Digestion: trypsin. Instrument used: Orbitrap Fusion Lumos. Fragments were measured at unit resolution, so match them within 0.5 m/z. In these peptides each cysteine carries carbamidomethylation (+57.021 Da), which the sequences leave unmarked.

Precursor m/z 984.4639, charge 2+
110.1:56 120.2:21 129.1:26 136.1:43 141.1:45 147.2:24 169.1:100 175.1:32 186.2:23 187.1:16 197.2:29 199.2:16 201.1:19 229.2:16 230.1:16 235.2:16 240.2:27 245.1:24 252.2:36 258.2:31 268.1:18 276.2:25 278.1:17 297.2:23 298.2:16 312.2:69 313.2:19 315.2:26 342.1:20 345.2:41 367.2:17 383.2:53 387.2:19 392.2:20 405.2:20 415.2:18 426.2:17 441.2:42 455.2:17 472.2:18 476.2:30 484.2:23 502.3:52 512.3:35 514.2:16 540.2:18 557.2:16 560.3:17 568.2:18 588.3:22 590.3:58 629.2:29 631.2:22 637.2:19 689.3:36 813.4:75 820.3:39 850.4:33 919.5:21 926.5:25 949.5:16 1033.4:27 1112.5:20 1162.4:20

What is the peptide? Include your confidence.
APVDEFFENVMVNAEEK 0.90

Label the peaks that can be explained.
120.2 is Imm-F | 129.1 is y1-H2O+ | 141.1 is a2+ | 147.2 is y1+ | 169.1 is b2+ | 240.2 is a3+ | 258.2 is y2-H2O+ | 268.1 is b3+ | 276.2 is y2+ | 383.2 is b4+ | 387.2 is y3-H2O+ | 405.2 is y3+ | 476.2 is y4+ | 484.2 is a5+ | 512.3 is b5+ | 590.3 is y5+ | 631.2 is a6+ | 689.3 is y6+ | 820.3 is y7+ | 919.5 is y8+ | 1033.4 is y9+ | 1162.4 is y10+

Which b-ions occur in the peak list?
b2, b3, b4 and b5.